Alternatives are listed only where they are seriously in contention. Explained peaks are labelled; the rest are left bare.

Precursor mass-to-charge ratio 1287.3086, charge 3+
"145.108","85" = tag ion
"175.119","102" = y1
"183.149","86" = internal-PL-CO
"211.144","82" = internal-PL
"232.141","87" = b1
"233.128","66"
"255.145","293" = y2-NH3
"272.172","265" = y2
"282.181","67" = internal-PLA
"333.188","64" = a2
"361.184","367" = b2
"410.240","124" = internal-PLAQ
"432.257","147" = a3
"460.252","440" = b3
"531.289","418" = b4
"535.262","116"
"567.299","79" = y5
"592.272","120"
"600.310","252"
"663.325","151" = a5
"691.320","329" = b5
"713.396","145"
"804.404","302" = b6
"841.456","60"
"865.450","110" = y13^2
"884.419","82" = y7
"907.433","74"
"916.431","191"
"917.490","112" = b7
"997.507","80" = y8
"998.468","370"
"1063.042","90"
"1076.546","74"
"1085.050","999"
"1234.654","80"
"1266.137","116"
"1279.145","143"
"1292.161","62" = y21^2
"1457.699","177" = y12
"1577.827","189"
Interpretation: (+144.10)-SEVAC(+57.02)LLASSDPLAQISEDK(+144.10)PYAELWMGTHPR (high)
PTMs: an iTRAQ 4-plex tag on the N-terminus, carbamidomethylation on C5 and an iTRAQ 4-plex tag on K20
Theoretical neutral mass: 3858.9164 Da
Explained intensity: 57%
Backbone bonds with an ion: 15 of 31
Protein match: Mannose-6-phosphate isomerase (Mpi, Q924M7)
Position in protein: 25-56
Organism: Mus musculus
Observed mass: 3858.904 Da
Order not shown by the fragments: A8-D11, P12-D19, P21-E24, W26-M27, G28-H30

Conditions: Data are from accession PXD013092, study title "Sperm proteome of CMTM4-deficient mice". Sample source (organism): Mus musculus. The sample: material: sperm; itraq mix: Cmtm4 knockout and wild type. Protease: trypsin. For these measurements the instrument was Q Exactive.